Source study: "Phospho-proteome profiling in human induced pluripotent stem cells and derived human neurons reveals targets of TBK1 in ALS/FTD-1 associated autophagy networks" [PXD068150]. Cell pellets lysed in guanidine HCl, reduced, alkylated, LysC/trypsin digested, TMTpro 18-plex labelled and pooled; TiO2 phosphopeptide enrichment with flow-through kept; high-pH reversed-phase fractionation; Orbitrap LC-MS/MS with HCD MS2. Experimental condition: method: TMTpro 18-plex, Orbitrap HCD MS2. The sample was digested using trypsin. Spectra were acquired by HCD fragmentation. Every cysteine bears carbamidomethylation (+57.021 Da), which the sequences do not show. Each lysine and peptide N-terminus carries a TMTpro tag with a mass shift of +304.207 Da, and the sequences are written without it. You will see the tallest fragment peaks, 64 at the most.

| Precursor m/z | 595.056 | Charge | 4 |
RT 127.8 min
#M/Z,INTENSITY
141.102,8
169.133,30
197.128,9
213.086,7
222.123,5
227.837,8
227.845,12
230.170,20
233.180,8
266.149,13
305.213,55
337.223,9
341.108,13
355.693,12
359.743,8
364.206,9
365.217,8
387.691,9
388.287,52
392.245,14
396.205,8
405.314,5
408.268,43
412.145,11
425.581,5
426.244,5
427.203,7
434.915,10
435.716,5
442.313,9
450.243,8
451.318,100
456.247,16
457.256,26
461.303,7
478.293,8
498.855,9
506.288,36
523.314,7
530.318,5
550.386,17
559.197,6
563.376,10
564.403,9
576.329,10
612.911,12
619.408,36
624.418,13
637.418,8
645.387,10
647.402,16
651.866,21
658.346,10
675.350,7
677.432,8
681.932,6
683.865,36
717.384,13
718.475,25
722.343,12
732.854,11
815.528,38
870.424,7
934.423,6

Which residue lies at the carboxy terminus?
K, lysine.

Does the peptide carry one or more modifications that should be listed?
Yes. To report: oxidation on M3, phosphorylation on S4 and phosphorylation on S10.

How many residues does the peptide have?
A total of 12 residues.

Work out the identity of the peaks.
y1 (451.318) | y2 (550.386) | y3 (717.384) | y5 2+ (457.256) | b1 (392.245) | b2 (506.288) | b7 2+ (732.854) | y3-H3PO4 (619.408) | y4-H3PO4 (718.475) | y4-H3PO4 2+ (359.743) | y5-H3PO4 (815.528) | y5-H3PO4 2+ (408.268) | y6-H3PO4 2+ (624.418) | y7-H3PO4 2+ (681.932) | b4-H3PO4 (722.343) | b6-H3PO4 (934.423) | b7-H3PO4 2+ (683.865) | a2 (478.293) | int(PV-CO) (169.133) | int(PV) (197.128) | int(PD) (213.086) | int(PDK) (645.387) | cleaved tag (305.213)

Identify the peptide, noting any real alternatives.
1. SNM(+15.99)S(+79.97)PDKPVS(+79.97)VK: confident

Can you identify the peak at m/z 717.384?
m/z 717.384 is identified as y3, representing the last 3 residues (SVK), charge 1+.